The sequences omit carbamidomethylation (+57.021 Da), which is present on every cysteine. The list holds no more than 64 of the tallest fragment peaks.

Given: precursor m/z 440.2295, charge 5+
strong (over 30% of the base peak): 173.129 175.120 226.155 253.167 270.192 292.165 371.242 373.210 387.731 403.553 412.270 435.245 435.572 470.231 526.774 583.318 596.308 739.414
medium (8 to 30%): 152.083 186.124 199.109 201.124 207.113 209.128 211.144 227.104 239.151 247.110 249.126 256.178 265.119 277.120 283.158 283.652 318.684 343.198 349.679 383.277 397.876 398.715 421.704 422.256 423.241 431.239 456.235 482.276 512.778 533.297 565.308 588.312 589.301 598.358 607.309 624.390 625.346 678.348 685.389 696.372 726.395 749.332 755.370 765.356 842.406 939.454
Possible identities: {"KPQDNLKPEGEFESPKPEK": "probable"}
Chemical formula: C97H153N25O33; Calculated monoisotopic mass: 2196.1063 Da; Precursor mass error: +2.2 ppm; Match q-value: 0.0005; Measured neutral mass: 2196.111 Da
Assignments: 209.13 b2-NH3 | 226.16 b2 | 343.20 y6^2 | 373.21 y3 | 398.72 y7-H2O^2 | 598.36 y5 | 685.39 y6 | 696.37 b6

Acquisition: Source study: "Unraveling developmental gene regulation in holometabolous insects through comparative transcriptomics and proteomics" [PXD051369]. Organism of origin: Bombyx mori. Recorded for this sample: material: whole animal; time: pupa, day 3 post-pupation; stage: pupa. Proteolytic enzyme: trypsin. Spectra were recorded on Orbitrap Exploris 480 using HCD fragmentation.